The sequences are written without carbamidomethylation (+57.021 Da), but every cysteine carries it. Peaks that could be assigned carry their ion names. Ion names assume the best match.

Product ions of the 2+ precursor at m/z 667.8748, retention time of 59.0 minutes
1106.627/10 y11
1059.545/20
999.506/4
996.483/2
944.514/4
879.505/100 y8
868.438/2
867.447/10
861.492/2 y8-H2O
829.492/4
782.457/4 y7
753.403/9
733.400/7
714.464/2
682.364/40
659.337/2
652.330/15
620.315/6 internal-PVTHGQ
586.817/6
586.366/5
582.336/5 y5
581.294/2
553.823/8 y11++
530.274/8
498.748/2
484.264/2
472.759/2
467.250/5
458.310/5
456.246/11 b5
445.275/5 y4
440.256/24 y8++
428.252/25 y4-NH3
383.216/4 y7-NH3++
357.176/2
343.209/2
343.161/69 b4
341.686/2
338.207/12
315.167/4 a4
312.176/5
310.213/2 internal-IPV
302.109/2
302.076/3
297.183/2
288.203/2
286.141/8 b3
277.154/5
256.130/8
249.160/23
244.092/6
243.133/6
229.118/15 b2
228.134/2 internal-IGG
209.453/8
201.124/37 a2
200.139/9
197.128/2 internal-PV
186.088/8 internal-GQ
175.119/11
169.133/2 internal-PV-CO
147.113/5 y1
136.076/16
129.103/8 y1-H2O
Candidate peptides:
* DIGGIPVTHGQLK | 99%
Elemental formula: C59H99N17O18
Share of listed intensity explained: 56%
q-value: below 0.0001
Precursor neutral mass: 1333.735 Da
Order not shown by the fragments: D1-I2, V7-T8, G10-L12

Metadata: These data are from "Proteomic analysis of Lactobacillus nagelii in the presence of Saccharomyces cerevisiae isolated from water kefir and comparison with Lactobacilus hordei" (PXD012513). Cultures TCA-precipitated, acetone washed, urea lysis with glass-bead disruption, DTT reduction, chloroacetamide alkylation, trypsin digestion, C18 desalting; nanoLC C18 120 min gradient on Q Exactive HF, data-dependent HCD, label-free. Sample details: organism: Liquorilactobacillus hordei; strain: TMW 1.1822; material: whole culture cells; treatment: none (single culture); time: 10 hour; medium: water kefir medium. The digest was prepared with trypsin. Fragment spectra were generated by HCD and measured on Q Exactive HF.